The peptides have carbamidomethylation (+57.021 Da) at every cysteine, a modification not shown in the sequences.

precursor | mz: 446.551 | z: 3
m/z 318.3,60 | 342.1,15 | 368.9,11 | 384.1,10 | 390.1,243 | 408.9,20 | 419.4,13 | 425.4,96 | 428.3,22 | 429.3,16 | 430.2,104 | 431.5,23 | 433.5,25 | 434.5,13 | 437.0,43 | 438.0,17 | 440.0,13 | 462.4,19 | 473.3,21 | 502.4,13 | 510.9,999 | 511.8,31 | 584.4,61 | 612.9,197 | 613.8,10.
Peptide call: IGM[Oxidation]PGNAAHPNSR
Probability: 0.90
Close rivals: n/a
Share of listed intensity explained: 75% | Observed mass: 1336.631 Da | Stretches of unproven order: P4-H9, P10-R13
Annotated peaks: y4+ (473.3), y10++ (510.9), y11++ (584.4), y11+++ (390.1), y12++ (612.9), b3+ (318.3)

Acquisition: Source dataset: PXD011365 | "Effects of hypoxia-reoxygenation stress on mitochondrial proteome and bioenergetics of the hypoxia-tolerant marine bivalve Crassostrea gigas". The sample was obtained from Magallana gigas. enzyme=trypsin. Precursor fragmentation: CID. Fragment tolerance: 0.5 m/z.